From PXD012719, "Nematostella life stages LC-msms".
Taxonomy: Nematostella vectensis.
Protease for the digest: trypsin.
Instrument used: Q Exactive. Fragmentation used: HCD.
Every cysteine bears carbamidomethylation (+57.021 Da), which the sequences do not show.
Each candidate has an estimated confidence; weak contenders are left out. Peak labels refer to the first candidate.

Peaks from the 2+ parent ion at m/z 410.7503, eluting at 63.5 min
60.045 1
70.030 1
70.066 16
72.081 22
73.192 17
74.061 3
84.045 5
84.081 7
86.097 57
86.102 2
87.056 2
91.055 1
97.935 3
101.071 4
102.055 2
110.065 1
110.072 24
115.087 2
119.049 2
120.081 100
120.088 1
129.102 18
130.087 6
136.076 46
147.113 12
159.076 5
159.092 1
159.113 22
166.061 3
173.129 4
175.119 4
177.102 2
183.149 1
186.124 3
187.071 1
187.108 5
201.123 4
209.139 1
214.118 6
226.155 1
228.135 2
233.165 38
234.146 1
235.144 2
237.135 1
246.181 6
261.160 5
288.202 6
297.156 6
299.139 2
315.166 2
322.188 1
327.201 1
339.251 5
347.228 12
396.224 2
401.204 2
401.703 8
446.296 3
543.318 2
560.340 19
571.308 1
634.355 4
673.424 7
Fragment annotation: 147.11 (y1 +K), 246.18 (y2 +V), 347.23 (y3 +T), 446.30 (y4 +V), 560.34 (y5 +N), 673.42 (y6 +L), 261.16 (b2 +FL), 129.10 (y1-H2O), 130.09 (y1-NH3), 543.32 (y5-NH3), 233.17 (a2), 173.13 (int(VT-CO)), 186.12 (int(NV-CO)), 201.12 (int(VT)), 214.12 (int(NV)), 228.14 (int(LN)), 297.16 (int(NVT-H2O)), 315.17 (int(NVT)), 327.20 (int(LNV)), 72.08 (immonium V), 74.06 (immonium T), 84.08 (immonium K-NH3), 86.10 (immonium L/I), 87.06 (immonium N), 120.08 (immonium F)
Sequence: FLNVTVK
Chance of being right: 99%
Could also be: none
Molecular formula: C39H65N9O10 | Calculated mass: 819.4854 Da | Share of listed intensity explained: 62% | Protein's organism: Nematostella vectensis | Measured neutral mass: 819.486 Da | Stretches of unproven order: none